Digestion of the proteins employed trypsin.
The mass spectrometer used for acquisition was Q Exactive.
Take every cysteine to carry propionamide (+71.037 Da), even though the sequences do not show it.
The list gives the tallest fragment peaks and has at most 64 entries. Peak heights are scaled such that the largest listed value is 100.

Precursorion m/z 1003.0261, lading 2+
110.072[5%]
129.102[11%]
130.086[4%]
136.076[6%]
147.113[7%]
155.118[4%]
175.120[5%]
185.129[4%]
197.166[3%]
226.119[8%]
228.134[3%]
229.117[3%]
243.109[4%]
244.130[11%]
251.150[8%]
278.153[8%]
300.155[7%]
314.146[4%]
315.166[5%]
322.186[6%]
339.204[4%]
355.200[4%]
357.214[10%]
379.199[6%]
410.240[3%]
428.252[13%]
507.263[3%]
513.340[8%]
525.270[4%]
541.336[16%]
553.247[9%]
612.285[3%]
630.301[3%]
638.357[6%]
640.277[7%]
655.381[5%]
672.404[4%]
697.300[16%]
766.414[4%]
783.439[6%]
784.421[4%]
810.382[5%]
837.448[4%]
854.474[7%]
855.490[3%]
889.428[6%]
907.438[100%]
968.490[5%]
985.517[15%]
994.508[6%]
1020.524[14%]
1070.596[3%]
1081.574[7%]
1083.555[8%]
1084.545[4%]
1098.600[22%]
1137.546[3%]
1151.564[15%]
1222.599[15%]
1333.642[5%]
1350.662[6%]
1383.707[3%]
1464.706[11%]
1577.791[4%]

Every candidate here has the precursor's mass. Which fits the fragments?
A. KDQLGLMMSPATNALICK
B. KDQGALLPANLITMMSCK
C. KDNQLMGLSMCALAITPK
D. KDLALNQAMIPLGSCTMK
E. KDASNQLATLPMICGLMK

Candidate D. Matched b and y ions per candidate: 4 for A, 2 for B, 2 for C, 23 for D and 5 for E.

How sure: high, 90%
Peak labels: 129.102 y(1)-H2O, 130.086 y(1)-NH3, 147.113 y(1), 185.129 internal LA, 226.119 b(2)-H2O, 228.134 internal LN, 229.117 internal DL, 243.109 internal NQ, 244.130 b(2), 278.153 y(2), 300.155 internal DLA, 314.146 internal NQA, 339.204 b(3)-H2O, 355.200 internal PLGS, 357.214 b(3), 379.199 y(3), 410.240 b(4)-H2O, 428.252 b(4), 513.340 a(5), 541.336 b(5), 553.247 y(4), 638.357 b(6)-NH3, 640.277 y(5), 655.381 b(6), 697.300 y(6), 766.414 b(7)-NH3, 783.439 b(7), 810.382 y(7), 837.448 b(8)-NH3, 854.474 b(8), 889.428 y(8)-H2O, 907.438 y(8), 968.490 b(9)-NH3, 985.517 b(9), 994.508 precursor-NH3 2+, 1020.524 y(9), 1081.574 b(10)-NH3, 1098.600 b(10), 1151.564 y(10), 1222.599 y(11), 1333.642 y(12)-NH3, 1350.662 y(12), 1464.706 y(13), 1577.791 y(14)